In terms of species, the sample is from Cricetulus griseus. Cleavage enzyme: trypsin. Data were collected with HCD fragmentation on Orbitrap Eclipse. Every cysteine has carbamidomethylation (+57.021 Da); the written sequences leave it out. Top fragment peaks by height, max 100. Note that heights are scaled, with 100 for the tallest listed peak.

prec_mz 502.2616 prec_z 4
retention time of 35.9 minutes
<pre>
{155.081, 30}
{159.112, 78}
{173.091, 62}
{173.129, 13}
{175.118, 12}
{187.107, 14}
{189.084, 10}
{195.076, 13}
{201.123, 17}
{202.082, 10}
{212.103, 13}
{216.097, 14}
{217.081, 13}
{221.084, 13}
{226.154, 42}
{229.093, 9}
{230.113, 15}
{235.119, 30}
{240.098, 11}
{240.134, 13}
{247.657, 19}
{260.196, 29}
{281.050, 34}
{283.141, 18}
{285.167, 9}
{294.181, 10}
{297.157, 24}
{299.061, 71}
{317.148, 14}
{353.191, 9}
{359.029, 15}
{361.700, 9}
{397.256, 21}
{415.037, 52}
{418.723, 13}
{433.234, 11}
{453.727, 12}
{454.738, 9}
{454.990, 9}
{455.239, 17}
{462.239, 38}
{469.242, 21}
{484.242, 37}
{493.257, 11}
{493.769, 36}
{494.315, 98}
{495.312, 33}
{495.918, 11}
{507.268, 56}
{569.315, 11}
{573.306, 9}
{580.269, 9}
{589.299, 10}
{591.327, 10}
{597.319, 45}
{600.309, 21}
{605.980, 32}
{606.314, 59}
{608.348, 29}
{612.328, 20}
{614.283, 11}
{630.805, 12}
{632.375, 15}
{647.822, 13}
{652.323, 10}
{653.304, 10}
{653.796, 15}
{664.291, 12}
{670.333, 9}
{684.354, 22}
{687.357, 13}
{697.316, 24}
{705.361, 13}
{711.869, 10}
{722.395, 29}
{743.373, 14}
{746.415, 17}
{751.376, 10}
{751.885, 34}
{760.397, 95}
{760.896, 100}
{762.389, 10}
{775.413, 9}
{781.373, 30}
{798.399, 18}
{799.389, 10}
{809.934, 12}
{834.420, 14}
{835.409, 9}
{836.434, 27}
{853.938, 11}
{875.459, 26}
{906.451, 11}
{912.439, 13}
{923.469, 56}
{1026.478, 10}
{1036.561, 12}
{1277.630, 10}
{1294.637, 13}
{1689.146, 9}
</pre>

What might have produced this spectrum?
* ATQSVPKEEISNNNPHLK [0.99]

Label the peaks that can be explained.
y2 260.196, y3 397.256, y4++ 247.657, y5 608.348, y6 722.395, y6++ 361.700, y7 836.434, y7++ 418.723, y8 923.469, y8++ 462.239, y9 1036.561, y11 1294.637, y11++ 647.822, y12++ 711.869, y13++ 760.397, y13+++ 507.268, y14++ 809.934, b2 173.091, y5-NH3 591.327, y6-NH3 705.361, y6-NH3++ 353.191, y8-NH3 906.451, y8-NH3++ 453.727, y13-NH3++ 751.885, b2-H2O 155.081, b3-H2O 283.141, b5-H2O 469.242, int(PKEE) 484.242, int(PKEEIS) 684.354, y13++ M+1 760.896

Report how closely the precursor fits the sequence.
The calculated m/z comes out at 502.2630, for an error of -2.8 ppm.

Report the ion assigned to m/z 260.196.
You are looking at y2 at m/z 260.196, which corresponds to the last 2 residues (LK), charge 1+.